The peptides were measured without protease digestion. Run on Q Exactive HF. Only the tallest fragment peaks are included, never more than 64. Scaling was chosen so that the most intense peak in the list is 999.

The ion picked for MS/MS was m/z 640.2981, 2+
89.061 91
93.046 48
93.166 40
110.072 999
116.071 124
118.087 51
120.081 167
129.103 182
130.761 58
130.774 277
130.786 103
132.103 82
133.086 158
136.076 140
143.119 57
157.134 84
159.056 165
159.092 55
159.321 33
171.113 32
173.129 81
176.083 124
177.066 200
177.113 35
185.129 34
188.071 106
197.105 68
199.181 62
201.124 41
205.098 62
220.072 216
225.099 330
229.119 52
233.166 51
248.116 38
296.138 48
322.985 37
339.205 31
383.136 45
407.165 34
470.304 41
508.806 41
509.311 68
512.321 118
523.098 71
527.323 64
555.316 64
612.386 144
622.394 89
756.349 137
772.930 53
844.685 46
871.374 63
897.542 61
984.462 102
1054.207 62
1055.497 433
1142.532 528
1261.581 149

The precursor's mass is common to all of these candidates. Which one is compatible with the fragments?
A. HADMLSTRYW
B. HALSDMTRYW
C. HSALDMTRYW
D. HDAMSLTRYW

C
b and y ions that find a matching peak: 3 for A, 4 for B, 8 for C and 3 for D.

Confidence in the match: 99%
Marked peaks: H immonium (110.072), Y immonium (136.076), internal AL-CO (157.134), W immonium (159.092), internal AL (185.129), a2 (197.105), internal LD-CO (201.124), y1 (205.098), b2 (225.099), internal LD (229.119), b3 (296.138), b7 (756.349), y6 (871.374), y7 (984.462), y8 (1055.497), y9 (1142.532)